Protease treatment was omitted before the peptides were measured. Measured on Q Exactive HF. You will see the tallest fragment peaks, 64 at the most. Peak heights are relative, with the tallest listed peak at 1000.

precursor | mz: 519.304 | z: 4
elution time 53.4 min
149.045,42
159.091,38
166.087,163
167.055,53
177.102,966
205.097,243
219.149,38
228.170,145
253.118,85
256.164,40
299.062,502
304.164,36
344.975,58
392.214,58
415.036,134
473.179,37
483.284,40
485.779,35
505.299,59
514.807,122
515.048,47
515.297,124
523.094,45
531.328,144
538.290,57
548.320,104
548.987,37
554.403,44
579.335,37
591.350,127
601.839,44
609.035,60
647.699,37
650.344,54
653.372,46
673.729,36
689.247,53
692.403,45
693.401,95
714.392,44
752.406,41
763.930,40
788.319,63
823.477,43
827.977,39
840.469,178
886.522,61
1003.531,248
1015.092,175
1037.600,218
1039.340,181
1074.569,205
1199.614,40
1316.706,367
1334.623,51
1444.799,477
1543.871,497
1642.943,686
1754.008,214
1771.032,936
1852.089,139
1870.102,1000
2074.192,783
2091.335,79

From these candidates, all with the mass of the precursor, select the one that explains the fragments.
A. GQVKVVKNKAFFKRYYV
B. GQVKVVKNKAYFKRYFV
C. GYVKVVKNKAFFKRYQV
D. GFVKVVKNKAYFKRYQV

D. Matched fragment ions of the b and y series: 0 for A, 0 for B, 2 for C and 16 for D.

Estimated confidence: 0.99
Peak identities: 177.102 a2, 205.097 b2, 228.170 VK internal, 304.164 b3, 515.048 precursor-17^4, 515.297 y12^3, 531.328 b5, 548.320 y13^3, 601.839 y9^2, 650.344 y10-17^2, 693.401 y5, 714.392 y11-17^2, 763.930 y12-17^2, 840.469 y6, 1003.531 y7, 1037.600 precursor^2, 1074.569 y8, 1316.706 y10, 1444.799 y11, 1543.871 y12, 1642.943 y13, 1754.008 y14-17, 1771.032 y14, 1870.102 y15, 2074.192 precursor